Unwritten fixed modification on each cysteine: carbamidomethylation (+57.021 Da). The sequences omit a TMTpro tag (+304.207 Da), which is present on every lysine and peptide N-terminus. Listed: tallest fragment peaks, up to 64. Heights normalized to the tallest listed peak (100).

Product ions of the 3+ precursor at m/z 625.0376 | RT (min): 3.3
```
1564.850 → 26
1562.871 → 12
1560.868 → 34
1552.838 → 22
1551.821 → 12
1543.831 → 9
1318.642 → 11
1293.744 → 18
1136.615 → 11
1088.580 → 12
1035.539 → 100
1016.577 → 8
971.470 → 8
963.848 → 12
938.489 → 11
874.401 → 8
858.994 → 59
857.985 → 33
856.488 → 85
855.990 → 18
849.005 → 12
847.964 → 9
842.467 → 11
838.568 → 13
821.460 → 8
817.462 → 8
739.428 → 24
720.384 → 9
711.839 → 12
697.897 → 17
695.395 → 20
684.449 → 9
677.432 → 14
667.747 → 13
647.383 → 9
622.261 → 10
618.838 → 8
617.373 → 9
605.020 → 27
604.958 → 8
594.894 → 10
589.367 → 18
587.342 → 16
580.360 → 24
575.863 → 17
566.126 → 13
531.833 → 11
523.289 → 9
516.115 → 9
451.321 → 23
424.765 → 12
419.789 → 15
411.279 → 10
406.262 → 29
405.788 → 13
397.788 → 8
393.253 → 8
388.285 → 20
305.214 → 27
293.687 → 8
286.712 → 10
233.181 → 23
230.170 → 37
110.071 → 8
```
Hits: {"TKPGWDEK": "confident, 98%"}
Chemical formula: C67[13C]21H140N14[15N]6O23 | Matched intensity: 26% | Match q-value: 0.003 | Precursor neutral mass: 1872.091 Da | Stretches of unproven order: G4-W5
Matched peaks: 305.214: whole tag, 406.262: b1, 411.279: b2-NH3^2, 419.789: b2^2, 451.321: y1, 580.360: y2, 647.383: b6^2, 695.395: y3, 838.568: b2, 938.489: y5, 1035.539: y6, 1293.744: b6

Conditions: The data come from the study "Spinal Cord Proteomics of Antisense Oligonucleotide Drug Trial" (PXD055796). The sample comes from Homo sapiens. Sample details: run type: fraction series; material: spinal cord tissue; extract: high-pH reversed-phase peptide fraction; fraction: 06. The protease used was trypsin. Precursors were fragmented using HCD; instrument: Orbitrap Astral.